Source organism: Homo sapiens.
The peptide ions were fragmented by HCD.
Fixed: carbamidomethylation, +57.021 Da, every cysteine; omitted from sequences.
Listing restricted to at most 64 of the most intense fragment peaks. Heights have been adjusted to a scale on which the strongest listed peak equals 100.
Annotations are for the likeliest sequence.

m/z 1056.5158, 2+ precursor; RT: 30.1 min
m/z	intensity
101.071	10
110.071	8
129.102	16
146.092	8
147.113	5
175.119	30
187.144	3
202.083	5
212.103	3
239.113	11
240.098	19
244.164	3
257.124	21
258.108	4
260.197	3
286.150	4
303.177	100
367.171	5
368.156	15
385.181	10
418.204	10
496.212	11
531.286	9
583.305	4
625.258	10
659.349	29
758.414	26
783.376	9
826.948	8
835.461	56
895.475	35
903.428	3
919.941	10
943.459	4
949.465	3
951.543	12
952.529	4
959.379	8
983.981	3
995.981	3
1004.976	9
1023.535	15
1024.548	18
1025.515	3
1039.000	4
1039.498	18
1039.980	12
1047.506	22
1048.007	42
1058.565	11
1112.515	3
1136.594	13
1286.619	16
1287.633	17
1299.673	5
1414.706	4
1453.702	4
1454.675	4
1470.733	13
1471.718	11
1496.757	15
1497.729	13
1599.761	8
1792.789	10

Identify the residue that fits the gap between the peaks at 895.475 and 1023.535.
Here the gap is 128.060, a match for glutamine (Q) with its residue mass of 128.059.

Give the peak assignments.
175.119 → y1 +R
303.177 → y2 +Q
418.204 → y3 +D
531.286 → y4 +L
659.349 → y5 +Q
758.414 → y6 +V
895.475 → y7 +H
1023.535 → y8 +Q
1299.673 → y10 +YL
1470.733 → y12 +GN
1599.761 → y13 +E
257.124 → b2 +QQ
385.181 → b3 +Q
1453.702 → b12
286.150 → y2-NH3
919.941 → y15-NH3 2+
983.981 → y16-NH3 2+
239.113 → b2-H2O
240.098 → b2-NH3
367.171 → b3-H2O
368.156 → b3-NH3
496.212 → b4-NH3
625.258 → b5-NH3
959.379 → b8-NH3
1792.789 → b15-NH3
101.071 → a1
1047.506 → p-H2O 2+
1048.007 → p-NH3 2+
258.108 → int QE
110.071 → imm. H

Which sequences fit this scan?
QQQQEGNYLQHVQLDQR
Posterior probability: 99%

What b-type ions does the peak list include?
b2, b3 and b12.

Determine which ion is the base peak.
m/z 303.177 is identified as y2, representing the last 2 residues (QR), charge 1+.

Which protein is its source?
RanBP-type and C3HC4-type zinc finger-containing protein 1 (RBCK1, Q9BYM8), residues 255 to 271.

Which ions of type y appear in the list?
y1, y2, y3, y4, y5, y6, y7, y8, y10, y12 and y13.